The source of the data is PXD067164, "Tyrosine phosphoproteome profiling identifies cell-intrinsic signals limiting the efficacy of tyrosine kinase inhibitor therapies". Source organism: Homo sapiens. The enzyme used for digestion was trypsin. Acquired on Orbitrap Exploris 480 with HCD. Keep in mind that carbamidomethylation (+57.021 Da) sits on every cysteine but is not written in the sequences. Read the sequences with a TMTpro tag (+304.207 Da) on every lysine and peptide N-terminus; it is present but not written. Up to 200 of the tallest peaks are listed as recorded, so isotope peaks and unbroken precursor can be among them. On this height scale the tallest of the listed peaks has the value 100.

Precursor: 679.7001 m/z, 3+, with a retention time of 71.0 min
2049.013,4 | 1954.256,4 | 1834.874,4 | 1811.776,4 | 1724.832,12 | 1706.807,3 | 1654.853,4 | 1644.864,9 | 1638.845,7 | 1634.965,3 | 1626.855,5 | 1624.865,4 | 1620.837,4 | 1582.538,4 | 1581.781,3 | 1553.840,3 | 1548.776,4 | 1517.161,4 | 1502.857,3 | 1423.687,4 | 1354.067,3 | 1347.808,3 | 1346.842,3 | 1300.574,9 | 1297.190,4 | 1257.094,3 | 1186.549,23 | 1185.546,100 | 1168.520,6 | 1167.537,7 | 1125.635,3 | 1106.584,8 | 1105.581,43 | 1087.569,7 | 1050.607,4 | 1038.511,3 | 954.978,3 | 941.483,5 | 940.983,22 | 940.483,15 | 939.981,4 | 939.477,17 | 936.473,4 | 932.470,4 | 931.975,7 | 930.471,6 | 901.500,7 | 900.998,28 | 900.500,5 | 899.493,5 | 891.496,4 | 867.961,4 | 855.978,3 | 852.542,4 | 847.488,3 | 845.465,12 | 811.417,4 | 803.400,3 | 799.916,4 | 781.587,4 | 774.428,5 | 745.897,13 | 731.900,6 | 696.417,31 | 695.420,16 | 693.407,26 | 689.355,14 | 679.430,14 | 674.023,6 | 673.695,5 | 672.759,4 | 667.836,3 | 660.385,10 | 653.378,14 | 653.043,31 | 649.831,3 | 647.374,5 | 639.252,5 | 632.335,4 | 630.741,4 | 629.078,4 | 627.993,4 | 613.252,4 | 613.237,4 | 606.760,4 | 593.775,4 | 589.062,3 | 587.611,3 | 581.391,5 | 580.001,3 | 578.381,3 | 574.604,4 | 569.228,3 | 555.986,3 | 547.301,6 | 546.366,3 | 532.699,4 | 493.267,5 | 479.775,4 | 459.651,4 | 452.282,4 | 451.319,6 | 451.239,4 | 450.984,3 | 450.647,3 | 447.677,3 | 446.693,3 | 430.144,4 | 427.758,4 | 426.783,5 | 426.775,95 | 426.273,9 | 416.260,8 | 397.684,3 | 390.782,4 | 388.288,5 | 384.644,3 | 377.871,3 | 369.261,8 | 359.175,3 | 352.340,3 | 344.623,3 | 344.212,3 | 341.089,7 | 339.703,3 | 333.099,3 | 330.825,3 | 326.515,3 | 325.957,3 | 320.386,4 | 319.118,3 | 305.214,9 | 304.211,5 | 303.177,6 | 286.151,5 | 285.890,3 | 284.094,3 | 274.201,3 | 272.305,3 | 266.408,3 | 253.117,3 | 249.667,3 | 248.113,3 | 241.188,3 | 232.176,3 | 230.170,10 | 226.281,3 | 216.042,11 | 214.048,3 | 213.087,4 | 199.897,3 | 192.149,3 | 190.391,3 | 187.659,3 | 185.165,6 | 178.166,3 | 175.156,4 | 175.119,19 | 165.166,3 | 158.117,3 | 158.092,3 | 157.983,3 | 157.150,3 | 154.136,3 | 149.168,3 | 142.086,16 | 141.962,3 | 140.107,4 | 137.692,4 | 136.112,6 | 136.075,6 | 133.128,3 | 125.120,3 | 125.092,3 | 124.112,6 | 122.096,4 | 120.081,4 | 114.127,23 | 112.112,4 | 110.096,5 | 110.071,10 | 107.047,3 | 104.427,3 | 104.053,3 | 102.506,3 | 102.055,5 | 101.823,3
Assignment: KDPY(ph)ANLMLQR
Match probability: 0.99
Mass error: +0.5 ppm
Matched intensity: 31%
Protein: Protein PAT1 homolog 1 (PATL1, Q86TB9)
Protein positions: 398-408
Taxon: Homo sapiens
Residues the ladder does not order: P3-Y4
Fragment assignments:
104.05 → immonium M
136.08 → immonium Y
158.09 → y1-17
175.12 → y1
216.04 → immonium Y(ph)
286.15 → y2-17
303.18 → y2
305.21 → intact tag
359.18 → internal NLM
369.26 → b1^2
416.26 → y3
426.78 → b2^2
547.30 → y4
632.34 → b5^2
639.25 → internal PY(ph)ANL
660.39 → y5
673.70 → p-18^3
674.02 → p-18^3+i
689.36 → b6^2
745.90 → b7^2
774.43 → y6
811.42 → b8^2
845.47 → y7
852.54 → b2
867.96 → b9^2
1168.52 → y9-17
1185.55 → y9
1186.55 → y9+i
1300.57 → y10